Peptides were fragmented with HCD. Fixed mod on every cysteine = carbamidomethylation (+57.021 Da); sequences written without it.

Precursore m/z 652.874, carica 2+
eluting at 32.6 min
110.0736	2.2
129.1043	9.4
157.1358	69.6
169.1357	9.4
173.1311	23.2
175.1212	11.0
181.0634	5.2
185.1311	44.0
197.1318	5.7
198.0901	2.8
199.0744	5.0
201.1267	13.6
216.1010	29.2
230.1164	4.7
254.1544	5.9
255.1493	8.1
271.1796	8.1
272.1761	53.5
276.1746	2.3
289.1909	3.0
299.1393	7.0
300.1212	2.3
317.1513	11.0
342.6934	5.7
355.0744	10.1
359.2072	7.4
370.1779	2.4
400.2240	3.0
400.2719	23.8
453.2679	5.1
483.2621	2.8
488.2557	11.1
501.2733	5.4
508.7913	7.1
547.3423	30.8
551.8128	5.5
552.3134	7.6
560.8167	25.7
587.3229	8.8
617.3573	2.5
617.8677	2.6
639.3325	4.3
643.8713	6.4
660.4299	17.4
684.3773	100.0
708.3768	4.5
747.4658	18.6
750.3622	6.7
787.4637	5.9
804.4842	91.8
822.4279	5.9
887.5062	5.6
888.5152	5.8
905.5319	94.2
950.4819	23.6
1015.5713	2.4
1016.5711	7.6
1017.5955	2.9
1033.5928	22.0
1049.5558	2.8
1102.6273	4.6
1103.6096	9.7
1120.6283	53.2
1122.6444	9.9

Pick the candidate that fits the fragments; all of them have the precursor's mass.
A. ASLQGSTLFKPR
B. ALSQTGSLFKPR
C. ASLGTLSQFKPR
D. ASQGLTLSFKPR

The answer is B, ALSQTGSLFKPR.

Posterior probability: 99%
Explained peaks: 175.1212 y1; 272.1761 y2; 400.2719 y3; 547.3423 y4; 660.4299 y5; 747.4658 y6; 804.4842 y7; 905.5319 y8; 453.2679 y8++; 1033.5928 y9; 1120.6283 y10; 560.8167 y10++; 617.3573 y11++; 185.1311 b2; 400.2240 b4; 501.2733 b5; 255.1493 y2-NH3; 787.4637 y7-NH3; 1016.5711 y9-NH3; 508.7913 y9-NH3++; 551.8128 y10-H2O++; 254.1544 b3-H2O; 483.2621 b5-H2O; 1015.5713 b10-H2O; 157.1358 a2; 643.8713 prec-H2O++; 173.1311 internal-LS-CO; 198.0901 internal-SQ-H2O; 201.1267 internal-LS; 216.1010 internal-SQ; 230.1164 internal-QT; 276.1746 internal-FK; 299.1393 internal-SQT-H2O; 317.1513 internal-SQT; 552.3134 y10-H2O++ M+1